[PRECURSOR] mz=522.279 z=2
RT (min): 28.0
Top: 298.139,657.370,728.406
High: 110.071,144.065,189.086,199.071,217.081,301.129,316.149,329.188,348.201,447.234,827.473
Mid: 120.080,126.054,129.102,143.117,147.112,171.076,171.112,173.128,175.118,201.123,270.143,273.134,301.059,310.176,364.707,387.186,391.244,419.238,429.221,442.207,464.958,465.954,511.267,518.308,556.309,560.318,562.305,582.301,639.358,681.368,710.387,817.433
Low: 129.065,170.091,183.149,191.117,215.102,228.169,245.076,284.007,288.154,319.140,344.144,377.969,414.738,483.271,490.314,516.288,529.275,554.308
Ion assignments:
m/z 147.112: y1
m/z 310.176: y2
m/z 447.234: y3
m/z 560.318: y4
m/z 657.370: y5
m/z 329.188: y5^2
m/z 728.406: y6
m/z 364.707: y6^2
m/z 827.473: y7
m/z 217.081: b2
m/z 316.149: b3
m/z 387.186: b4
m/z 129.102: y1-H2O
m/z 429.221: y3-H2O
m/z 199.071: b2-H2O
m/z 298.139: b3-H2O
m/z 189.086: a2
m/z 288.154: a3
m/z 143.117: int. VA-CO
m/z 171.112: int. VA
m/z 173.128: int. TV-CO
m/z 201.123: int. TV
m/z 273.134: int. HY-CO
m/z 301.129: int. HY
m/z 348.201: int. PLH
m/z 419.238: int. APLH
m/z 511.267: int. PLHY
m/z 110.071: H immonium
Putative peptide: N[+0.9840]TVAPLHYK, secure, 99%
Molecular formula: C48H74N12O14 | Theoretical neutral mass: 1042.5447 Da | Intensity explained: 77% | Bond coverage: 7 of 8 | Precursor neutral mass: 1042.543 Da | Residues whose order the peaks leave open: N1-T2

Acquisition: Sample species: Homo sapiens. The data were collected using HCD fragmentation.